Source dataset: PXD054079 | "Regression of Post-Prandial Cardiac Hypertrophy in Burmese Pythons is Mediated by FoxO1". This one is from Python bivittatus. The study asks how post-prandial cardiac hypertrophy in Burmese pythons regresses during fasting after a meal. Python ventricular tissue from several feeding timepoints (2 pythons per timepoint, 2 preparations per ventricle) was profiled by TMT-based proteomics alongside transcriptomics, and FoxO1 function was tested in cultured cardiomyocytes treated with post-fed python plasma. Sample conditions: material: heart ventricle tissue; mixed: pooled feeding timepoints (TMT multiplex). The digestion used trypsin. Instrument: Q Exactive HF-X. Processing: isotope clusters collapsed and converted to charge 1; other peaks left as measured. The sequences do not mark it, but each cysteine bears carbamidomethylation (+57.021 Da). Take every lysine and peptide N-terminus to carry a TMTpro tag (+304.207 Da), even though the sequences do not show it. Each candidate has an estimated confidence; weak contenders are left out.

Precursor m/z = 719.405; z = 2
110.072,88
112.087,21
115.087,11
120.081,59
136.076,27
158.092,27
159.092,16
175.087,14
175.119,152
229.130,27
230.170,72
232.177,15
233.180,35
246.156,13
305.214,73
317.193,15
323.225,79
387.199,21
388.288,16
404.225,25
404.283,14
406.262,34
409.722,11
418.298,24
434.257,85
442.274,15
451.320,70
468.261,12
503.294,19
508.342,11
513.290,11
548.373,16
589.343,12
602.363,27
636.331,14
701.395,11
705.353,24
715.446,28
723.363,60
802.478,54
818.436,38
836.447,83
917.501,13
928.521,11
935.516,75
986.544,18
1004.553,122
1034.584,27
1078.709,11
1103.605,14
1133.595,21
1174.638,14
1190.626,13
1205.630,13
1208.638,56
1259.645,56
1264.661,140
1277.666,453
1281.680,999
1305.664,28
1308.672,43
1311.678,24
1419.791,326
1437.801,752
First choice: EW[+15.9949]SIVVSAAR, high
Molecular formula: C58[13C]7H105N15[15N]2O19; Theoretical neutral mass: 1436.7948 Da; Intensity explained: 40%; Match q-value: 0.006; Protein's organism: Python bivittatus; Precursor neutral mass: 1436.795 Da
Identified fragments:
110.072,88 [?]
112.087,21 [imm. R-NH3]
115.087,11 [?]
120.081,59 [?]
136.076,27 [?]
158.092,27 [y1-NH3]
159.092,16 [imm. W]
175.087,14 [?]
175.119,152 [y1]
229.130,27 [y2-NH3]
230.170,72 [?]
232.177,15 [?]
233.180,35 [?]
246.156,13 [y2]
305.214,73 [whole tag]
317.193,15 [y3]
323.225,79 [?]
387.199,21 [y4-NH3]
388.288,16 [?]
404.225,25 [y4]
404.283,14 [?]
406.262,34 [a1]
409.722,11 [?]
418.298,24 [?]
434.257,85 [b1]
442.274,15 [?]
451.320,70 [?]
468.261,12 [?]
503.294,19 [y5]
508.342,11 [?]
513.290,11 [?]
548.373,16 [?]
589.343,12 [?]
602.363,27 [y6]
636.331,14 [b2]
701.395,11 [?]
705.353,24 [b3-H2O]
715.446,28 [y7]
723.363,60 [b3]
802.478,54 [y8]
818.436,38 [b4-H2O]
836.447,83 [b4]
917.501,13 [b5-H2O]
928.521,11 [?]
935.516,75 [b5]
986.544,18 [y9-H2O]
1004.553,122 [y9]
1034.584,27 [b6]
1078.709,11 [?]
1103.605,14 [b7-H2O]
1133.595,21 [?]
1174.638,14 [b8-H2O]
1190.626,13 [?]
1205.630,13 [?]
1208.638,56 [?]
1259.645,56 [?]
1264.661,140 [?]
1277.666,453 [?]
1281.680,999 [?]
1305.664,28 [?]
1308.672,43 [?]
1311.678,24 [?]
1419.791,326 [?]
1437.801,752 [precursor]